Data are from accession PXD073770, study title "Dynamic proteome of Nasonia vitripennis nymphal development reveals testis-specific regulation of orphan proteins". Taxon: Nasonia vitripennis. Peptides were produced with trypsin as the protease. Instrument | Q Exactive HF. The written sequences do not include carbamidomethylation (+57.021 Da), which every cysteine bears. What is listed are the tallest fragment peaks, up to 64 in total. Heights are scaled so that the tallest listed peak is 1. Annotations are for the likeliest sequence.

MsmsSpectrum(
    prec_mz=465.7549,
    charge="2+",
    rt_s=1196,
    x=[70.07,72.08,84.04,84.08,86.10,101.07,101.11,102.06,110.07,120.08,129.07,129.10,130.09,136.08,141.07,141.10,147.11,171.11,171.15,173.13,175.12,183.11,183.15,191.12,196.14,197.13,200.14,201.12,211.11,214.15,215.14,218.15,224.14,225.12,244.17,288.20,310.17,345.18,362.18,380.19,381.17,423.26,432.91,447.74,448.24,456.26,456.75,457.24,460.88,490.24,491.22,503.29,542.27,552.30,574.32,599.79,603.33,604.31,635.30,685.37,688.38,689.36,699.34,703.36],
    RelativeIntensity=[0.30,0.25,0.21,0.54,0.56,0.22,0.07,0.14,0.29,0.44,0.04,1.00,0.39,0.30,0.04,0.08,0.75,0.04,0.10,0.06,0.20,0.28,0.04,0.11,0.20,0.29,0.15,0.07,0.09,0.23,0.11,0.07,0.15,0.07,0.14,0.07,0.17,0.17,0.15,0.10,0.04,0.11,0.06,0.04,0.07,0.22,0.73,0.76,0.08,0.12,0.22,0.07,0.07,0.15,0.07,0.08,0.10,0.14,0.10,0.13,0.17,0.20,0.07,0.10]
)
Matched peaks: immonium E-H2O 84.04, immonium K-NH3 84.08, immonium L/I 86.10, a1 101.07, immonium K 101.11, immonium E 102.06, immonium H 110.07, y1-H2O 129.10, y1-NH3 130.09, immonium Y 136.08, y1 147.11, a2 214.15, b2-H2O 224.14, b2-NH3 225.12, y2 310.17, y5^2 345.18, b3-NH3 362.18, int(LHE) 380.19, y3 423.26, precursor-H2O^2 456.75, precursor-NH3^2 457.24, b4-H2O 490.24, b4-NH3 491.22, y4 552.30, b5-H2O 603.33, b5-NH3 604.31, y5 689.36
Putative peptide: QLHELYK
Match confidence: confident
PTMs: none | Formula: C43H67N11O12 | Theoretical neutral mass: 929.4971 Da | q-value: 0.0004